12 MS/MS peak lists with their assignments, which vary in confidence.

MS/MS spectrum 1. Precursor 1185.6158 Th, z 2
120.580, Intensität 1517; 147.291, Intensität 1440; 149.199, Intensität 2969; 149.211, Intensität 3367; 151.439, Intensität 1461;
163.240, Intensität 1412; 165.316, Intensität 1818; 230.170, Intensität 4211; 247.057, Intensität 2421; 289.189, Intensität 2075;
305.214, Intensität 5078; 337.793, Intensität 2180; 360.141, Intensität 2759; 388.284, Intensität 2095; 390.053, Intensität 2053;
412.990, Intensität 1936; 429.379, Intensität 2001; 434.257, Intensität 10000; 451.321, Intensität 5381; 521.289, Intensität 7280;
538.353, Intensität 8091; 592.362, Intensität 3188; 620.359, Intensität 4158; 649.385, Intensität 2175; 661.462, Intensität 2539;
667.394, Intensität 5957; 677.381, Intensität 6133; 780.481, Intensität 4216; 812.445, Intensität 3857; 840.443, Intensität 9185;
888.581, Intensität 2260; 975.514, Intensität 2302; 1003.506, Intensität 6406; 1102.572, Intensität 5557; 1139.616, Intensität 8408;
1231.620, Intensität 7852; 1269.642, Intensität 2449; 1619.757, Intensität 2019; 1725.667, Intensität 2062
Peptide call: [+304.2071]-ESVGYYVEPC[+45.9877]IIESK[+304.2071]
Confidence: 0.90
Species: Mus musculus
Fragment matches: 247.057 [internal-PC[+45.9877]]; 305.214 [whole tag]; 360.141 [internal-PC[+45.9877]I]; 434.257 [b1]; 451.321 [y1]; 521.289 [b2]; 538.353 [y2]; 592.362 [a3]; 620.359 [b3]; 649.385 [y3-H2O]; 667.394 [y3]; 677.381 [b4]; 780.481 [y4]; 812.445 [a5]; 840.443 [b5]; 975.514 [a6]; 1003.506 [b6]; 1102.572 [b7]; 1139.616 [y7]; 1231.620 [b8]

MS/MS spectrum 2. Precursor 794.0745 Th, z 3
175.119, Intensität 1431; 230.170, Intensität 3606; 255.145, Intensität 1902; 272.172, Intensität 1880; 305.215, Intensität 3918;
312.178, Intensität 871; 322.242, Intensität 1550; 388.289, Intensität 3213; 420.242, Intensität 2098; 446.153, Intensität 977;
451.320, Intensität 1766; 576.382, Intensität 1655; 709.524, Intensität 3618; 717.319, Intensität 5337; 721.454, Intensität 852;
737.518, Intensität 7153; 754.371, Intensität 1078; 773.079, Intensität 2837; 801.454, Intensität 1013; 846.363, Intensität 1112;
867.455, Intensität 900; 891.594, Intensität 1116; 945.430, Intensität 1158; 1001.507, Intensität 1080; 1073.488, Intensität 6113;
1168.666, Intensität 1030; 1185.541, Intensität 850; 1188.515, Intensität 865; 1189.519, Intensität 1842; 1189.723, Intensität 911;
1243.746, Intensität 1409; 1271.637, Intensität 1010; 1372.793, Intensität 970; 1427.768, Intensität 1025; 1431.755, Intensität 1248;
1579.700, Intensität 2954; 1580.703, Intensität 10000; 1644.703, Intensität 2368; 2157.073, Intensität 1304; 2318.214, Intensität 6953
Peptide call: [+304.2071]-K[+304.2071]PGPGM[+15.9949]N[+0.9840]GAVEPC[+45.9877]AQPR
Confidence: 0.85
Species: Mus musculus
Fragment matches: 175.119 [y1]; 255.145 [y2-NH3]; 272.172 [y2]; 305.215 [whole tag]; 446.153 [internal-PC[+45.9877]AQ]; 709.524 [a1]; 717.319 [y6]; 737.518 [b1]; 846.363 [y7]; 891.594 [b3]; 945.430 [y8]; 1073.488 [y10]; 1188.515 [y11]; 1579.700 [y16-CH4SO]

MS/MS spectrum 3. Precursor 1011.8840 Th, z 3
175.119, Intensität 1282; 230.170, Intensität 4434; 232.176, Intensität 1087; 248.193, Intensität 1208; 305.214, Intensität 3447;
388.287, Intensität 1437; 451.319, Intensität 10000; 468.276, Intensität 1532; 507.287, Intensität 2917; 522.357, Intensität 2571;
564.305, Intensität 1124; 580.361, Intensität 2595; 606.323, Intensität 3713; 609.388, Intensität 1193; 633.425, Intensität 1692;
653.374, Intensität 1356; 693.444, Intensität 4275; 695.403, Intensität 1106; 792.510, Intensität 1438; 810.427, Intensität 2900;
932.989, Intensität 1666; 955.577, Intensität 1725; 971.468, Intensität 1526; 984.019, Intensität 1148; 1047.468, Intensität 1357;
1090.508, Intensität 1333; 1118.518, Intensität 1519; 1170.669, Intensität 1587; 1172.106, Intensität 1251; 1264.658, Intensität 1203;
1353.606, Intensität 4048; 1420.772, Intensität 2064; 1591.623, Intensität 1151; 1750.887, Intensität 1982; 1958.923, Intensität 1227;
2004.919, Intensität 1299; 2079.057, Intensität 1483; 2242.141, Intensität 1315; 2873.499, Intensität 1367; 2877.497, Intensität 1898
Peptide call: (+304.21)-W(+15.99)GPPK(+304.21)DDGGSEITNYVLEK(+304.21)
Confidence: 0.90
Molecular formula: C118[13C]21H216N26[15N]6O42
Intensity explained: 45%
Backbone bonds with an ion: 11 of 18
Species: Mus musculus
Fragment matches: 305.214 [whole tag]; 451.319 [y1]; 507.287 [b1]; 564.305 [b2]; 580.361 [y2]; 653.374 [b6²⁺]; 693.444 [y3]; 792.510 [y4]; 955.577 [y5]; 1170.669 [y7]; 1420.772 [b7]; 1750.887 [b11]; 2079.057 [b14]; 2242.141 [b15]

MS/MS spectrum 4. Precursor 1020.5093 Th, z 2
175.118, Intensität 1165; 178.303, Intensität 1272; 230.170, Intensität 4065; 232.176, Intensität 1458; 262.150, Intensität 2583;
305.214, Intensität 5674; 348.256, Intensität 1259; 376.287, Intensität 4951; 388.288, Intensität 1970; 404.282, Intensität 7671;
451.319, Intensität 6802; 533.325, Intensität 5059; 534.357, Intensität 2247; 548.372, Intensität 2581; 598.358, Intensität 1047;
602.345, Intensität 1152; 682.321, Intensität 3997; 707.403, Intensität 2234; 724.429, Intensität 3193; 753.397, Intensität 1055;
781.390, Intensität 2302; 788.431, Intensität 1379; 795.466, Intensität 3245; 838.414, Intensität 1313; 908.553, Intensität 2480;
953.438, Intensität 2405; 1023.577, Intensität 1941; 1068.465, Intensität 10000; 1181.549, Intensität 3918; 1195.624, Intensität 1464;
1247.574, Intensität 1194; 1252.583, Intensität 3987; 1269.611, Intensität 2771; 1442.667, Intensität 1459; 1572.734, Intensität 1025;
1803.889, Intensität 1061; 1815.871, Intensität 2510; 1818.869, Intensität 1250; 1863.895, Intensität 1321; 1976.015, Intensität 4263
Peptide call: [+304.2071]-VEC[+45.9877]VGDDIAW[+3.9949]M[+15.9949]K[+304.2071]
Confidence: 0.40
Fragment matches: 305.214 [whole tag]; 376.287 [a1]; 404.282 [b1]; 451.319 [y1]; 533.325 [b2]; 534.357 [y2-CH4SO]; 598.358 [y2]; 682.321 [b3]; 724.429 [y3-CH4SO]; 753.397 [a4]; 781.390 [b4]; 788.431 [y3]; 795.466 [y4-CH4SO]; 838.414 [b5]; 908.553 [y5-CH4SO]; 953.438 [b6]; 1023.577 [y6-CH4SO]; 1068.465 [b7]; 1181.549 [b8]; 1195.624 [y8-CH4SO]; 1252.583 [b9]; 1442.667 [b10]; 1572.734 [y11-CH4SO]

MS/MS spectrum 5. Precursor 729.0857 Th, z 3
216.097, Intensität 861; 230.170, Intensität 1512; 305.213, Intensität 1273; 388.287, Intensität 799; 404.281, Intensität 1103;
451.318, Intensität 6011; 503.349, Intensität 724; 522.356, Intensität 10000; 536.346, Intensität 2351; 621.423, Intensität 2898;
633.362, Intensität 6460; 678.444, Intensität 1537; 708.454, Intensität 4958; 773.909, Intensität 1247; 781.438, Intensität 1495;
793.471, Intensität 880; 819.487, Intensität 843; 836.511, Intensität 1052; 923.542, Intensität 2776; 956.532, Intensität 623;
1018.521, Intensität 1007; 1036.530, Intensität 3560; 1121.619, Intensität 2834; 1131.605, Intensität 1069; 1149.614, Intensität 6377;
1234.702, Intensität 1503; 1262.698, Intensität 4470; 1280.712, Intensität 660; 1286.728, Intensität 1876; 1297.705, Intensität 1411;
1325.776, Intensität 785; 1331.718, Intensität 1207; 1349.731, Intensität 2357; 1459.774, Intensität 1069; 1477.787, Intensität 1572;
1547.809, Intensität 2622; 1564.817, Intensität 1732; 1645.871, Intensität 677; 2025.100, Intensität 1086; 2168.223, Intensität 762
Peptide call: (+304.21)-RGN(+0.98)NTTSLLSQSVAK(+304.21)
Confidence: 0.90
Molecular formula: C80[13C]14H163N23[15N]4O31
Intensity explained: 77%
Backbone bonds with an ion: 9 of 14
Species: Mus musculus
Fragment matches: 216.097 [internal-NT]; 305.213 [whole tag]; 451.318 [y1]; 522.356 [y2]; 621.423 [y3]; 633.362 [b3]; 708.454 [y4]; 773.909 [b12-H2O²⁺]; 819.487 [y5-NH3]; 836.511 [y5]; 923.542 [y6]; 1018.521 [b7-H2O]; 1036.530 [b7]; 1121.619 [a8]; 1131.605 [b8-H2O]; 1149.614 [b8]; 1234.702 [a9]; 1262.698 [b9]; 1331.718 [b10-H2O]; 1349.731 [b10]; 1459.774 [b11-H2O]; 1477.787 [b11]; 1564.817 [b12]; 1645.871 [b13-H2O]

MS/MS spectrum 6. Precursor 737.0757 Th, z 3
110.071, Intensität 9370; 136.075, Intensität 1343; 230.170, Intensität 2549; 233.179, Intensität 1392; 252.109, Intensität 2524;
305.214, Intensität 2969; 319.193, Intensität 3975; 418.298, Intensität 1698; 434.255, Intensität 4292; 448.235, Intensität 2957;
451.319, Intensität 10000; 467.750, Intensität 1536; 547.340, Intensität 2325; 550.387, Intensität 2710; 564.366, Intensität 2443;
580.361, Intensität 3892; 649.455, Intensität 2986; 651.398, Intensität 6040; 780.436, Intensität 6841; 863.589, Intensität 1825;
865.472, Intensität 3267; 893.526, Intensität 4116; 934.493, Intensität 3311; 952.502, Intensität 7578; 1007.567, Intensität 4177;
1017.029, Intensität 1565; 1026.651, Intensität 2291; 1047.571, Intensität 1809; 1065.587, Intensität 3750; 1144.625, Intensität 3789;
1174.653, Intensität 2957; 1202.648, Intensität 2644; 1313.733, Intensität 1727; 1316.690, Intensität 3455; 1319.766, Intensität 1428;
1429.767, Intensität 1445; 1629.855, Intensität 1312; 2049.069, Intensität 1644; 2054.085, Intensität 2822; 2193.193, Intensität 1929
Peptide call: (+304.21)-ELW(+3.99)QSIHNLEAEK(+304.21)
Confidence: 0.90
Molecular formula: C86[13C]14H159N21[15N]4O30
Intensity explained: 70%
Backbone bonds with an ion: 11 of 12
Species: Mus musculus
Fragment matches: 110.071 [Imm-H]; 252.109 [internal-HN]; 305.214 [whole tag]; 434.255 [b1]; 451.319 [y1]; 547.340 [b2]; 580.361 [y2]; 651.398 [y3]; 780.436 [y4]; 865.472 [b4]; 893.526 [y5]; 934.493 [b5-H2O]; 952.502 [b5]; 1007.567 [y6]; 1047.571 [b6-H2O]; 1065.587 [b6]; 1144.625 [y7]; 1174.653 [a7]; 1202.648 [b7]; 1316.690 [b8]; 1429.767 [b9]; 1629.855 [b11]

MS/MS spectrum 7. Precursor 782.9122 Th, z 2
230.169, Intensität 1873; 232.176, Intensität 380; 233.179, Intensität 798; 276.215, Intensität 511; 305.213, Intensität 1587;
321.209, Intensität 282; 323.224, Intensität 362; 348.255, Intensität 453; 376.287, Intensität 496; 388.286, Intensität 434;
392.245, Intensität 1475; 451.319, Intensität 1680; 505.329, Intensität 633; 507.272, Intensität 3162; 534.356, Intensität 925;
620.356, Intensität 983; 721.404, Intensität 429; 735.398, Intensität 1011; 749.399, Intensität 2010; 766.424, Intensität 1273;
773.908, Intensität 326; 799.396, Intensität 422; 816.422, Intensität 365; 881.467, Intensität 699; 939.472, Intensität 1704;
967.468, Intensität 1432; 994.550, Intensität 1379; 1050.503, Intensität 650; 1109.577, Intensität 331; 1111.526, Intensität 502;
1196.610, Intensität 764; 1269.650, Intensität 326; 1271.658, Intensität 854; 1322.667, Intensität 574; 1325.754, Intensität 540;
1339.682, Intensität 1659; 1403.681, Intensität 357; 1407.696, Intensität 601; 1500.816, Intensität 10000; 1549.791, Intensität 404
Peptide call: (+304.21)-SDLEW(+31.99)M(+15.99)K(+304.21)
Confidence: 0.90
Molecular formula: C56[13C]14H111N11[15N]4O22S
Intensity explained: 44%
Backbone bonds with an ion: 6 of 6
Species: Mus musculus
Fragment matches: 305.213 [whole tag]; 392.245 [b1]; 451.319 [y1]; 507.272 [b2]; 534.356 [y2-CH4SO]; 620.356 [b3]; 721.404 [a4]; 749.399 [b4]; 773.908 [parent-H2O²⁺]; 799.396 [y3-NH3]; 816.422 [y3]; 881.467 [y4-CH4SO]; 939.472 [a5]; 967.468 [b5]; 994.550 [y5-CH4SO]; 1050.503 [b6-CH4SO]; 1109.577 [y6-CH4SO]

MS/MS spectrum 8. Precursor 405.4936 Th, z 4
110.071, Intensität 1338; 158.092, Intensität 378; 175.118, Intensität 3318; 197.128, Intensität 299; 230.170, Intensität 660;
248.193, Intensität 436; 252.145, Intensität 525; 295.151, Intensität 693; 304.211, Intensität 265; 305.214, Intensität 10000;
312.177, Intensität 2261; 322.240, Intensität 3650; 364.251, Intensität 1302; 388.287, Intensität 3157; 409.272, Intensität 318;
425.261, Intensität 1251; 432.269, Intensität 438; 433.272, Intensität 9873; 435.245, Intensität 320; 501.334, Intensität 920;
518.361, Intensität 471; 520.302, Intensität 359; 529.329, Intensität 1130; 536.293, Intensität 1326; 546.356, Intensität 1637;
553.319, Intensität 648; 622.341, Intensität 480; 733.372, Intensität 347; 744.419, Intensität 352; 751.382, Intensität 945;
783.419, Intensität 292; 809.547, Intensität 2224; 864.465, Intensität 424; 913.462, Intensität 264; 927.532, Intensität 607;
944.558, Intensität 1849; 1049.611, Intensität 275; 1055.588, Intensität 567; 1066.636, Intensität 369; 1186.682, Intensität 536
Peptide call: (+304.21)-QK(+304.21)SP(+15.99)EIHR
Confidence: 0.70
Fragment matches: 110.071 [Imm-H]; 158.092 [y1-NH3]; 175.118 [y1]; 295.151 [y2-NH3]; 305.214 [whole tag]; 312.177 [y2]; 425.261 [y3]; 433.272 [b1]; 536.293 [y4-H2O]; 1186.682 [y7]

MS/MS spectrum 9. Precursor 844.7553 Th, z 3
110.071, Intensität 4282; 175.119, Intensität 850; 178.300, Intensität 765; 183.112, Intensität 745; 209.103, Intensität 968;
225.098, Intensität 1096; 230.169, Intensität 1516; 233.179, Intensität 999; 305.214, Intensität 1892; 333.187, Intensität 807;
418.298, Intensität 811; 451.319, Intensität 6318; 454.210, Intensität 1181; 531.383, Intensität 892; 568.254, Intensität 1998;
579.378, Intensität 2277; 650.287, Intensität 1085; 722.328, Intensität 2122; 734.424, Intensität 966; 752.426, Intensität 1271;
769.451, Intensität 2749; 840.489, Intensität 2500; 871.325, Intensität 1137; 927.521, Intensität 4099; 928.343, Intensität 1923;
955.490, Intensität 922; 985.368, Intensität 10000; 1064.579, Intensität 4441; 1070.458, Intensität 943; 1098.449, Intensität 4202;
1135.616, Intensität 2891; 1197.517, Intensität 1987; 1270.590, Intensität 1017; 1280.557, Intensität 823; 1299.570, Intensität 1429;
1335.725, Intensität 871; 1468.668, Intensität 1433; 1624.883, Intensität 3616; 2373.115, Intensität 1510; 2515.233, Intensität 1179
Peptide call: [+304.2071]-C[+45.9877]GGPGC[+45.9877]GGLVTVAHSAW[+3.9949]QK[+304.2071]
Confidence: 0.40
Fragment matches: 110.071 [Imm-H]; 209.103 [internal-AH]; 225.098 [internal-HS]; 305.214 [whole tag]; 451.319 [y1]; 454.210 [b1]; 568.254 [b3]; 579.378 [y2]; 722.328 [b5]; 752.426 [y3-NH3]; 769.451 [y3]; 840.489 [y4]; 871.325 [b6]; 927.521 [y5]; 928.343 [b7]; 985.368 [b8]; 1064.579 [y6]; 1070.458 [a9]; 1098.449 [b9]; 1135.616 [y7]; 1197.517 [b10]; 1280.557 [b11-H2O]; 1335.725 [y9]; 1468.668 [b13]

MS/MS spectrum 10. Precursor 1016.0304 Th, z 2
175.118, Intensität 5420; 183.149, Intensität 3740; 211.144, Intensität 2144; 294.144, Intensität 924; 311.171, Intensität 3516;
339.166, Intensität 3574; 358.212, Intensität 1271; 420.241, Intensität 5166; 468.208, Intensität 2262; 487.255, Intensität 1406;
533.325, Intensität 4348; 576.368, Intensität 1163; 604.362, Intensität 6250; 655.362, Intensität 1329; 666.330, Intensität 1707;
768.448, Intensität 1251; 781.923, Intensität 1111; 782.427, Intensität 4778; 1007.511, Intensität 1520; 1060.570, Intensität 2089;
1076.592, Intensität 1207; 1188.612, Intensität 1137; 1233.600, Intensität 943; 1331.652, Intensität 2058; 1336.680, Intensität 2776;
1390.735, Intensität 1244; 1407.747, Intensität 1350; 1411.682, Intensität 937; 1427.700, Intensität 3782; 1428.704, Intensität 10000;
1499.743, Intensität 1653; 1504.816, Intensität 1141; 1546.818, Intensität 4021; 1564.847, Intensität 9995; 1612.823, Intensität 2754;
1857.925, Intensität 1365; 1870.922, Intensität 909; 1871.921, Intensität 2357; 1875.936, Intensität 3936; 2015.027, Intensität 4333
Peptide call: [+304.2071]-DLAPPPEEC[+45.9877]LQLISR
Confidence: 0.75
Fragment matches: 175.118 [y1]; 358.212 [y3-NH3]; 420.241 [b1]; 533.325 [b2]; 576.368 [a3]; 604.362 [b3]; 1233.600 [y10]; 1427.700 [y12]

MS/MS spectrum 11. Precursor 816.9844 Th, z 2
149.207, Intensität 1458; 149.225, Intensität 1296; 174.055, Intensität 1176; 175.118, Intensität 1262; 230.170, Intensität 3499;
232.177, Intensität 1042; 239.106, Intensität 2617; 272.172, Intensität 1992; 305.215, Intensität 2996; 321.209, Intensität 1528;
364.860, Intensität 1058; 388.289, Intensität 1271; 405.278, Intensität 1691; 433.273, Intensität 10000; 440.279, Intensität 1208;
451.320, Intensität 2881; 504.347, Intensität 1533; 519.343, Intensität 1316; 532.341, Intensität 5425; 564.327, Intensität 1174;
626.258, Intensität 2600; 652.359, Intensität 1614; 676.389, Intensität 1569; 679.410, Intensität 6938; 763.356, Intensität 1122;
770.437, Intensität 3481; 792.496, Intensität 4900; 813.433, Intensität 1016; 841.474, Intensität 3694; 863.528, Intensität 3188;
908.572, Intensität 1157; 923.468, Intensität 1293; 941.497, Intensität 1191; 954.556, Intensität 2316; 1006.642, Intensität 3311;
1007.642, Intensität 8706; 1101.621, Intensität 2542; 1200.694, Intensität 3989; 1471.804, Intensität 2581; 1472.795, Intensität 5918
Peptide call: (+304.21)-QVFLATW(+31.99)K(+304.21)
Confidence: 0.90
Molecular formula: C65[13C]14H123N13[15N]4O19
Intensity explained: 52%
Backbone bonds with an ion: 6 of 7
Species: Mus musculus
Fragment matches: 305.215 [whole tag]; 405.278 [a1]; 433.273 [b1]; 451.320 [y1]; 504.347 [a2]; 532.341 [b2]; 652.359 [y2-NH3]; 679.410 [b3]; 770.437 [y3]; 792.496 [b4]; 841.474 [y4]; 863.528 [b5]; 954.556 [y5]; 1101.621 [y6]; 1200.694 [y7]

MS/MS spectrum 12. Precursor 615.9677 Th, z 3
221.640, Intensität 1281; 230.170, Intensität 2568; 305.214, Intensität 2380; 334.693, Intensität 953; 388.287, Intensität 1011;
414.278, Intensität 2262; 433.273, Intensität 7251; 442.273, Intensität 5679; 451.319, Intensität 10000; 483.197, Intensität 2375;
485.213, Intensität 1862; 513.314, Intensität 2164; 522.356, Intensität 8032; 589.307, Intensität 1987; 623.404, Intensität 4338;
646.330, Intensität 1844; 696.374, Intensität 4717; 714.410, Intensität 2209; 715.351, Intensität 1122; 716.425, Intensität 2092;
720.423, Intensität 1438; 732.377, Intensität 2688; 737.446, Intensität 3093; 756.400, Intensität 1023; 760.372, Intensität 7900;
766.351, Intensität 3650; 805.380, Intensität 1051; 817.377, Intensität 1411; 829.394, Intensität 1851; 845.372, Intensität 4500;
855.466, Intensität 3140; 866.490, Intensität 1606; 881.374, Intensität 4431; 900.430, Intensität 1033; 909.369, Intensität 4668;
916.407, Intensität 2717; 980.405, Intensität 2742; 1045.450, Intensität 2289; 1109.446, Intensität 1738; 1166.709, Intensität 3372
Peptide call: [+304.2071]-HM[+15.9949]GNC[+45.9877]AENTAK[+304.2071]
Confidence: 0.90
Species: Mus musculus
Fragment matches: 221.640 [b1²⁺]; 305.214 [whole tag]; 414.278 [a1]; 442.273 [b1]; 451.319 [y1]; 522.356 [y2]; 589.307 [b2]; 623.404 [y3]; 646.330 [b3]; 696.374 [b4-CH4SO]; 720.423 [y4-NH3]; 732.377 [a4]; 737.446 [y4]; 760.372 [b4]; 845.372 [b5-CH4SO]; 866.490 [y5]; 881.374 [a5]; 909.369 [b5]; 916.407 [b6-CH4SO]; 980.405 [b6]; 1045.450 [b7-CH4SO]; 1109.446 [b7]

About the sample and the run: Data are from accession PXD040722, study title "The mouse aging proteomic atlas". The sample was obtained from Mus musculus. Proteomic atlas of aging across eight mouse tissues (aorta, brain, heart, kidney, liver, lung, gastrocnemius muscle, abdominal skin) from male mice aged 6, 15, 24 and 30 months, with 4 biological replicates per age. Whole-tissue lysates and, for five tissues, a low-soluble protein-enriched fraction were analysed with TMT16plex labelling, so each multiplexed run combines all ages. Protease: trypsin. Analysis was carried out on Orbitrap Fusion Lumos.